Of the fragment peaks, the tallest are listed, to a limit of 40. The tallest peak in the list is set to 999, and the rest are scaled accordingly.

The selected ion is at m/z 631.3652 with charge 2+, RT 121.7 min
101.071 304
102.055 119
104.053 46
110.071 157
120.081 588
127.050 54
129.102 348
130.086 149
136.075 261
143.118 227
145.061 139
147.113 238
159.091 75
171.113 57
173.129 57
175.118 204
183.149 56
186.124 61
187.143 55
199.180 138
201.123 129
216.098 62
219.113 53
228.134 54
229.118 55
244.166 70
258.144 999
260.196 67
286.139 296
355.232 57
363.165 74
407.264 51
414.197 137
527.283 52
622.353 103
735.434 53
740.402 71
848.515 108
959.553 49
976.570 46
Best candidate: (cam)-DLQLLSQFLK (prob. 70%) or anything else (prob. 30%)
Matched peaks: 101.071 imm(Q), 120.081 imm(F), 129.102 y1-18, 130.086 y1-17, 145.061 a1, 147.113 y1, 173.129 int. LS-28, 201.123 int. LS, 216.098 int. SQ, 258.144 a2, 260.196 y2, 286.139 b2, 355.232 int. LQL, 363.165 int. SQF, 407.264 y3, 414.197 b3, 527.283 b4, 622.353 y5, 735.434 y6, 848.515 y7, 959.553 y8-17, 976.570 y8

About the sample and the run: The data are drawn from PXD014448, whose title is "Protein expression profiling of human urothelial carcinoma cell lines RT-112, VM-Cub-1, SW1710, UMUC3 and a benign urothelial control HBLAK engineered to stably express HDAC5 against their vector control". The sample originates from Homo sapiens. Sample conditions: strain: SW1710; material: cultured cells; genotype: HDAC5 overexpression (lentiviral); health: urothelial carcinoma; medium: DMEM GlutaMAX with 10% fetal calf serum. The proteins underwent trypsin digestion. Peptides were fragmented with HCD and the spectra were recorded on Q Exactive.